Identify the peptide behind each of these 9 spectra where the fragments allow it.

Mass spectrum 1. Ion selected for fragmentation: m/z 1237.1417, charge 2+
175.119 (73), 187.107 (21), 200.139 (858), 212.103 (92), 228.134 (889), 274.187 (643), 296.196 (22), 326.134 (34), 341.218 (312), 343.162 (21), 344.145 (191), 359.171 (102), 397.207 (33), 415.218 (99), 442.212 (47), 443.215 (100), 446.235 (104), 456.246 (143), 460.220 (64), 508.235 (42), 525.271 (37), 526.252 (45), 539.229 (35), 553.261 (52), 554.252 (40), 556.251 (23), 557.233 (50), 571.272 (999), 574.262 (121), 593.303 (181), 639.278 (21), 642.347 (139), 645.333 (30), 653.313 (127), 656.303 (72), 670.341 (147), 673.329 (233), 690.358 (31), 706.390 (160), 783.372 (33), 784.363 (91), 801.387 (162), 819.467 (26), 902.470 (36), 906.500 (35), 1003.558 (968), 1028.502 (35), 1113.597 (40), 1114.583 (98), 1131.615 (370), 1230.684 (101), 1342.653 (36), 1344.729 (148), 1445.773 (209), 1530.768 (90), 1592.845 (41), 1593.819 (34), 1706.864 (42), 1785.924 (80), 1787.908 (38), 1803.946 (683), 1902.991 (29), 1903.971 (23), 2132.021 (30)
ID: [Carbamidomethyl]-AVLDDVPNFTNVQPSLLFGDVR (moderate)
Fragment annotation: 175.119 is y1; 200.139 is a2; 212.103 is internal PN; 228.134 is b2; 274.187 is y2; 341.218 is b3; 344.145 is internal LDD; 359.171 is internal PNF; 443.215 is internal VLDD; 446.235 is y4; 456.246 is b4; 460.220 is internal PNFT; 553.261 is b5-H2O; 571.272 is b5; 574.262 is internal PNFTN; 593.303 is y5; 642.347 is a6; 670.341 is b6; 673.329 is internal PNFTNV; 706.390 is y6; 819.467 is y7; 902.470 is y16 2+; 906.500 is y8; 1003.558 is y9; 1028.502 is b9; 1113.597 is y10-H2O; 1114.583 is y10-NH3; 1131.615 is y10; 1230.684 is y11; 1342.653 is b12; 1344.729 is y12; 1445.773 is y13; 1592.845 is y14; 1785.924 is y16-H2O; 1803.946 is y16; 1902.991 is y17

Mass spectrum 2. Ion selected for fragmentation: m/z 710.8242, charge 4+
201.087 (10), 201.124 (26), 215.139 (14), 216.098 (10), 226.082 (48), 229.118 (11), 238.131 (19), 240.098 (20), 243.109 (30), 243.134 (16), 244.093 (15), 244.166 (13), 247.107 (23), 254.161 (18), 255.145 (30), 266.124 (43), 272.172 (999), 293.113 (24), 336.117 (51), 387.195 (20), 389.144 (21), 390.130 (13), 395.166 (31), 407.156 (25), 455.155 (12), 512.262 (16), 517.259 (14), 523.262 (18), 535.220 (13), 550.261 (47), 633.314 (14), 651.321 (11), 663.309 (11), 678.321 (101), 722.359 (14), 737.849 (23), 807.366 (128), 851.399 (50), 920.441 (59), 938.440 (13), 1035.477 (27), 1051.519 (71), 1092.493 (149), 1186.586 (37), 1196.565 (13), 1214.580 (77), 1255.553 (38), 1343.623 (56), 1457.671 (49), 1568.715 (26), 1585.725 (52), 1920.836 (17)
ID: [Carbamidomethyl]-HAEKQAESLYENQYGDLEQYDPR (moderate) / H[Carbamidomethyl]AEKQAESLYENQYGDLEQYDPR (very weak)
Too few site-determining ions to place the modification firmly.
Fragment annotation (top candidate): 201.087 is internal AE; 201.124 is internal SL; 215.139 is internal LE-CO; 216.098 is internal EN-CO; 226.082 is internal EN-H2O; 229.118 is internal DL; 238.131 is a2; 243.109 is internal NQ; 243.134 is internal LE; 244.093 is internal EN; 254.161 is y2-H2O; 255.145 is y2-NH3; 266.124 is b2; 272.172 is y2; 293.113 is internal YE; 336.117 is internal YGD; 387.195 is y3; 389.144 is internal YEN-H2O; 395.166 is b3; 407.156 is internal YEN; 517.259 is b9-H2O 2+; 523.262 is b4; 550.261 is y4; 633.314 is b5-H2O; 651.321 is b5; 663.309 is b11-H2O 2+; 678.321 is y5; 722.359 is b6; 807.366 is y6; 851.399 is b7; 920.441 is y7; 938.440 is b8; 1035.477 is y8; 1051.519 is b9; 1092.493 is y9; 1186.586 is a10; 1196.565 is b10-H2O; 1214.580 is b10; 1255.553 is y10; 1343.623 is b11; 1457.671 is b12; 1568.715 is b13-NH3; 1585.725 is b13; 1920.836 is b16

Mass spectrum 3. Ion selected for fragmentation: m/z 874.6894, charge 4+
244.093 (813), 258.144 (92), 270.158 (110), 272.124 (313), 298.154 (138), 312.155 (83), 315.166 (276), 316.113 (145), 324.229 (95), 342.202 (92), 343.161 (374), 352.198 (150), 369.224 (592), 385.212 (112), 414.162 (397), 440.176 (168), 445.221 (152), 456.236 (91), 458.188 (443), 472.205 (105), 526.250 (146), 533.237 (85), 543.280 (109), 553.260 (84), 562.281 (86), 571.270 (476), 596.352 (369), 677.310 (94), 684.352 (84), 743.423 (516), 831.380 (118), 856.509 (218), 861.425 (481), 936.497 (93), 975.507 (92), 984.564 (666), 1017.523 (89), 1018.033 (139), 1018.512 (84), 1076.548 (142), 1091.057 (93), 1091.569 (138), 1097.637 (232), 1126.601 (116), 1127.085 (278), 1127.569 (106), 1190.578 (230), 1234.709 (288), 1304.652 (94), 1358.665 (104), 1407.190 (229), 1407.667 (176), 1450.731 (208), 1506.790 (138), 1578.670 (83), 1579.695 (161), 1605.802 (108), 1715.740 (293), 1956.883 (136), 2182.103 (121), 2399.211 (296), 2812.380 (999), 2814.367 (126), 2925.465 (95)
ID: DAGVDIIPSNDFAFYDH[Carbamidomethyl]VLDHIQLFGAVPPR (weak) / DAGVDIIPSNDFAFYDHVLD[Carbamidomethyl]HIQLFGAVPPR (very weak) / DAGVDIIPSNDFAFYD[Carbamidomethyl]HVLDHIQLFGAVPPR (very weak) / DAGVDIIPSNDFAFYDHVLDH[Carbamidomethyl]IQLFGAVPPR (very weak)
Too few site-determining ions to place the modification firmly.
Fragment annotation (top candidate): 244.093 is b3; 272.124 is internal GVD; 315.166 is a4; 324.229 is internal IIP; 342.202 is internal DII; 343.161 is b4; 352.198 is y3-NH3; 369.224 is y3; 414.162 is internal PSND; 440.176 is b5-H2O; 458.188 is b5; 543.280 is a6; 553.260 is b6-H2O; 571.270 is b6; 596.352 is y6; 684.352 is b7; 743.423 is y7; 856.509 is y8; 984.564 is y9; 1017.523 is y17 2+; 1018.033 is y17 2+ M+1; 1091.057 is y18 2+; 1097.637 is y10; 1126.601 is y19 2+; 1127.569 is y30 3+; 1234.709 is y11; 2399.211 is y20; 2812.380 is y24; 2925.465 is y25

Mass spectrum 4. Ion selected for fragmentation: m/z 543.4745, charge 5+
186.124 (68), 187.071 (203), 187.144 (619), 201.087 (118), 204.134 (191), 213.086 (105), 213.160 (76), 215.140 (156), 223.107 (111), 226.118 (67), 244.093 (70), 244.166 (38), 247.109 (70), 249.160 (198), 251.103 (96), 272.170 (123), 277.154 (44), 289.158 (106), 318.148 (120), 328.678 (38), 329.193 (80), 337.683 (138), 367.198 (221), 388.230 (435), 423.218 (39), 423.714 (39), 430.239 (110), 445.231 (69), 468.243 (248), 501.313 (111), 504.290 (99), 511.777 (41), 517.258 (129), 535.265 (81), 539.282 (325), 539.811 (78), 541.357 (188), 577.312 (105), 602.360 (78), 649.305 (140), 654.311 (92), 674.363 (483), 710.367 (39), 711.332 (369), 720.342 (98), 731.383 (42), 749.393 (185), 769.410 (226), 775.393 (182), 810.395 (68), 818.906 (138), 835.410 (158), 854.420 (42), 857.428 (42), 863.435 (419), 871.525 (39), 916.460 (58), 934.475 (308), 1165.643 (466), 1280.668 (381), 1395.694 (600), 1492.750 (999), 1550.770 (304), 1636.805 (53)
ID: TLGPHTAANAAASGPDDSAHTLDRLPR selected as M+1 (very strong)
Fragment annotation: 187.144 is a2; 213.086 is internal PD; 215.140 is b2; 244.166 is a3; 272.170 is y2; 423.218 is b9-H2O 2+; 504.290 is y8 2+; 517.258 is y14 3+; 539.811 is y9 2+; 541.357 is y4; 731.383 is b8-H2O; 749.393 is b8; 775.393 is y14 2+; 810.395 is y15-NH3 2+; 818.906 is y15 2+; 854.420 is y16 2+; 863.435 is b9; 916.460 is b10-H2O; 934.475 is b10; 1165.643 is y10; 1280.668 is y11; 1395.694 is y12; 1492.750 is y13; 1636.805 is y15

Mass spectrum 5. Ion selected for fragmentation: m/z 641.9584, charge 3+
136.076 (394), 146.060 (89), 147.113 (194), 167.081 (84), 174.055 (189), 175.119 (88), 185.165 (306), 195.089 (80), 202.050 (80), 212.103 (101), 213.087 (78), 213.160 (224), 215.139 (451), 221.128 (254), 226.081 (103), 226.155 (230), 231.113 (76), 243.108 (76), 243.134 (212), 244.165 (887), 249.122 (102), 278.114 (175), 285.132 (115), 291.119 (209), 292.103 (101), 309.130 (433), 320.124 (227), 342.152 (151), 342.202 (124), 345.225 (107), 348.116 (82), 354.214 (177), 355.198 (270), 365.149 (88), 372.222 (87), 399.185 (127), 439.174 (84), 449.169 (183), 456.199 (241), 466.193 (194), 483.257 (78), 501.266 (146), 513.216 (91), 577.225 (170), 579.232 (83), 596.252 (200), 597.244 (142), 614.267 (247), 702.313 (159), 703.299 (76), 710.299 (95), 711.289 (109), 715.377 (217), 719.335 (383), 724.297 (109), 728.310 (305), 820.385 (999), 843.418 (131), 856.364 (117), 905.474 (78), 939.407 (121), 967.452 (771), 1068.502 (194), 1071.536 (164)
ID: NGHFGTNQTFTW[Dioxidation]EQPK (strong)
Fragment annotation: 147.113 is y1; 195.089 is internal GH; 221.128 is internal TF-CO; 226.155 is y2-H2O; 231.113 is internal TF-H2O; 243.108 is internal NQ; 244.165 is y2; 249.122 is internal TF; 285.132 is internal HF; 291.119 is b3-H2O; 292.103 is b3-NH3; 309.130 is b3; 320.124 is internal TW[Dioxidation]; 348.116 is internal W[Dioxidation]E; 354.214 is y3-H2O; 355.198 is y3-NH3; 372.222 is y3; 439.174 is b4-NH3; 449.169 is internal TW[Dioxidation]E; 456.199 is b4; 483.257 is y4-H2O; 501.266 is y4; 513.216 is b5; 577.225 is internal TW[Dioxidation]EQ; 596.252 is b6-H2O; 597.244 is b6-NH3; 614.267 is b6; 702.313 is y5-NH3; 703.299 is b12-H2O 2+; 710.299 is b7-H2O; 711.289 is b7-NH3; 719.335 is y5; 728.310 is b7; 820.385 is y6; 856.364 is b8; 939.407 is b9-H2O; 967.452 is y7; 1068.502 is y8

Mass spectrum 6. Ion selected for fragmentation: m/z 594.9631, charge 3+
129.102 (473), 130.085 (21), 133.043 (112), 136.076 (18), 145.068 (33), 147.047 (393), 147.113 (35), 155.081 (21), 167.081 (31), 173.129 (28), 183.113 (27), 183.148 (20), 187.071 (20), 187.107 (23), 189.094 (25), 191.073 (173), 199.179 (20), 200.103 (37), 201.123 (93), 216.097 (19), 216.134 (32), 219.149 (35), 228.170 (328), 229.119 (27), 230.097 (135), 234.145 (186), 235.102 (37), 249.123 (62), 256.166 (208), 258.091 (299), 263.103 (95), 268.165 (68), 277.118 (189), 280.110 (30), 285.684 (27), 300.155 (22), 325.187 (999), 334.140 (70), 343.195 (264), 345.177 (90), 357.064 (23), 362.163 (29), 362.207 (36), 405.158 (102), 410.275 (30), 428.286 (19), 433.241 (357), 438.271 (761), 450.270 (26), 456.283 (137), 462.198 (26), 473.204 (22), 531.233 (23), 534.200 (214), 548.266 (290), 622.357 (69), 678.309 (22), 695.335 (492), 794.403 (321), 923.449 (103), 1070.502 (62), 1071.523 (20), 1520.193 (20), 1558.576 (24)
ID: [Carbamidomethyl]-VVSIPC[Carbamidomethyl]FEVFDAQSK (moderate)
Fragment annotation: 129.102 is a1; 130.085 is y1-NH3; 133.043 is imm C(cam); 147.113 is y1; 173.129 is internal SI-CO; 183.113 is internal SI-H2O; 187.071 is internal DA; 187.107 is internal VS; 200.103 is internal AQ; 201.123 is internal SI; 216.097 is internal QS; 216.134 is y2-H2O; 228.170 is a2; 229.119 is internal EV; 230.097 is internal PC[Carbamidomethyl]-CO; 234.145 is y2; 249.123 is internal FE-CO; 256.166 is b2; 258.091 is internal PC[Carbamidomethyl]; 263.103 is internal FD; 277.118 is internal FE; 325.187 is b3-H2O; 334.140 is internal FDA; 343.195 is b3; 345.177 is y3-NH3; 362.207 is y3; 405.158 is internal PC[Carbamidomethyl]F; 428.286 is a4; 433.241 is y4; 438.271 is b4-H2O; 456.283 is b4; 462.198 is internal FDAQ; 531.233 is y5-NH3; 534.200 is internal PC[Carbamidomethyl]FE; 548.266 is y5; 678.309 is y6-NH3; 695.335 is y6; 794.403 is y7; 923.449 is y8; 1070.502 is y9

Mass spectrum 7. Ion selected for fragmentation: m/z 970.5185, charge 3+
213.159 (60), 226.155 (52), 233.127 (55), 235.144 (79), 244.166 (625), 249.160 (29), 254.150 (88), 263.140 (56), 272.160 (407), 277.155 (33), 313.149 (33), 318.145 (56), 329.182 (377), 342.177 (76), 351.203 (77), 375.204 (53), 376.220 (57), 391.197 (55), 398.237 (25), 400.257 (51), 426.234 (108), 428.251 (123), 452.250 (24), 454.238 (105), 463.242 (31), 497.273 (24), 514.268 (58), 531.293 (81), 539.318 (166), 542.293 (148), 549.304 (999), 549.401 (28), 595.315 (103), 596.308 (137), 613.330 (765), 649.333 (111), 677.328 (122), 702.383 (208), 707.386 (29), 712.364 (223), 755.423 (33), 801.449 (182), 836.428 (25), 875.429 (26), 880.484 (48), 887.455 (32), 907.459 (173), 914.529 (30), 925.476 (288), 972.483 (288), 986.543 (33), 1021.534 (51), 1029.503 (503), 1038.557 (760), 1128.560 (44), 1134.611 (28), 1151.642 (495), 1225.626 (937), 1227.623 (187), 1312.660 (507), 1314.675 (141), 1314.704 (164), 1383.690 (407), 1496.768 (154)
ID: [Carbamidomethyl]-TLGVNAPGSALLYVIASPVGPYYPTGFK (moderate)
Fragment annotation: 213.159 is internal VI; 235.144 is internal YV-CO; 244.166 is a2; 254.150 is b2-H2O; 263.140 is internal YV; 272.160 is b2; 277.155 is y2-NH3; 313.149 is internal APGS; 318.145 is internal GPY; 329.182 is b3; 342.177 is internal GVNA; 351.203 is y3; 376.220 is internal LYV; 400.257 is a4; 426.234 is internal PGSAL; 428.251 is b4; 452.250 is y4; 514.268 is internal PVGPY; 531.293 is y5-H2O; 539.318 is internal PGSALL; 542.293 is b5; 549.304 is y5; 595.315 is b6-H2O; 596.308 is b6-NH3; 613.330 is b6; 677.328 is internal PVGPYY; 712.364 is y6; 836.428 is b9-H2O; 875.429 is y7; 907.459 is b10-H2O; 925.476 is b10; 972.483 is y8; 1021.534 is b11-NH3; 1029.503 is y9; 1038.557 is b11; 1134.611 is b12-NH3; 1151.642 is b12; 1225.626 is y11; 1312.660 is y12; 1314.704 is b13; 1383.690 is y13; 1496.768 is y14

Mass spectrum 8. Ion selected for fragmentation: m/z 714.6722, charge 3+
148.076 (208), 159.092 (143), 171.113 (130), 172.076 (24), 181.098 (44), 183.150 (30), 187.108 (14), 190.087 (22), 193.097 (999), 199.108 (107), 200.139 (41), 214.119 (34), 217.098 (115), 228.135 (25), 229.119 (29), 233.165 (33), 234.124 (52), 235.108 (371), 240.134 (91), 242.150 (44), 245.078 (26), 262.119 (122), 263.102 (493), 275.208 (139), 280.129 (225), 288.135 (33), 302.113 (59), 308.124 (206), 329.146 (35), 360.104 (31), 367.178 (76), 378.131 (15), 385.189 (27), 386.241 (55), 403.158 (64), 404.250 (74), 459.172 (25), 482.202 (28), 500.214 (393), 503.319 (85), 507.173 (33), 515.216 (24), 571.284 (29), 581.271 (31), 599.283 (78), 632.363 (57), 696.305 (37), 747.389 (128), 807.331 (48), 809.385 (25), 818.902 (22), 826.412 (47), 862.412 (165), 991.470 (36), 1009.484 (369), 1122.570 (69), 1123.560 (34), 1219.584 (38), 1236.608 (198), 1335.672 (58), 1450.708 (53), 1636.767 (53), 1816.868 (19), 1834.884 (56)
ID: [Carbamidomethyl]-YSPTWDVNIFDDEVEKK (moderate)
Fragment annotation: 159.092 is imm W; 171.113 is internal PT-CO; 181.098 is internal PT-H2O; 193.097 is a1; 199.108 is internal PT; 200.139 is internal NI-CO; 214.119 is internal VN; 228.135 is internal NI; 229.119 is internal EV; 235.108 is internal FD-CO; 245.078 is internal DE; 263.102 is internal FD; 275.208 is y2; 280.129 is a2; 288.135 is internal TW; 302.113 is internal WD; 308.124 is b2; 329.146 is internal DVN; 360.104 is internal DDE; 367.178 is internal PTW-H2O; 378.131 is internal FDD; 385.189 is internal PTW; 386.241 is y3-H2O; 403.158 is internal TWD; 404.250 is y3; 459.172 is internal DDEV; 500.214 is internal PTWD; 503.319 is y4; 507.173 is internal FDDE; 599.283 is internal PTWDV; 632.363 is y5; 747.389 is y6; 807.331 is b6; 818.902 is y13 2+; 862.412 is y7; 991.470 is y8-H2O; 1009.484 is y8; 1122.570 is y9; 1219.584 is y10-NH3; 1236.608 is y10; 1335.672 is y11; 1450.708 is y12; 1816.868 is y15-H2O; 1834.884 is y15

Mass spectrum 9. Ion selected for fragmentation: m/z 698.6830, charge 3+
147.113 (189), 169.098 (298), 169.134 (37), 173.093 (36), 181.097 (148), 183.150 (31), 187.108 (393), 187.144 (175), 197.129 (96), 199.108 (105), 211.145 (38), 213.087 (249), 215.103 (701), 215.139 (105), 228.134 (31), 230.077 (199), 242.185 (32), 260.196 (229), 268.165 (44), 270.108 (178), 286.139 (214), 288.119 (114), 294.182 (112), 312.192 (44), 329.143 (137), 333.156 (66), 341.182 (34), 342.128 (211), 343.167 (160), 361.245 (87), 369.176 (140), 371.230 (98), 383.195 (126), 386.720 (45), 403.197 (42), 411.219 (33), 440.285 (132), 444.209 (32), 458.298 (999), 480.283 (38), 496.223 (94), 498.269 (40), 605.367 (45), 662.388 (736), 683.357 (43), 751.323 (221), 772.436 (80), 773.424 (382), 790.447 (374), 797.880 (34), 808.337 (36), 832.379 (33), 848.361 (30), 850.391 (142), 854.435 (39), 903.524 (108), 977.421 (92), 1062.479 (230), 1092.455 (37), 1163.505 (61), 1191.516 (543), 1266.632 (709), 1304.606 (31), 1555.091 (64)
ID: VDATLNDVPDEIQGFPTIK + a sodium ion in place of a proton (+21.982 Da) (site open) (strong)
Fragment annotation: 147.113 is y1; 169.134 is internal VP-CO; 173.093 is internal AT; 181.097 is internal PT-H2O; 187.108 is a2; 187.144 is internal TL-CO; 197.129 is internal VP; 199.108 is internal PT; 213.087 is internal PD; 215.103 is b2; 215.139 is internal TL; 228.134 is internal LN; 230.077 is internal ND; 242.185 is y2-H2O; 260.196 is y2; 270.108 is internal DAT-H2O; 286.139 is b3; 288.119 is internal DAT; 294.182 is y5-H2O 2+; 312.192 is internal PTI; 329.143 is internal NDV; 333.156 is internal QGF; 361.245 is y3; 369.176 is b4-H2O; 386.720 is y7-H2O 2+; 403.197 is internal GFPT; 440.285 is y4-H2O; 444.209 is internal TLND; 458.298 is y4; 605.367 is y5; 662.388 is y6; 683.357 is y12 2+; 772.436 is y7-H2O; 773.424 is y7-NH3; 790.447 is y7; 854.435 is y15 2+; 903.524 is y8; 1191.516 is b11; 1266.632 is y11; 1304.606 is b12

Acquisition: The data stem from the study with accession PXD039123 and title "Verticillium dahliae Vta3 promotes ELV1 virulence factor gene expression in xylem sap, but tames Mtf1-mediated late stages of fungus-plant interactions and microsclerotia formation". The sample was taken from Verticillium dahliae JR2. Cleavage enzyme: trypsin. The mass spectrometer was Q Exactive HF. Fragments with a clear isotope pattern were recalculated as singly charged ions.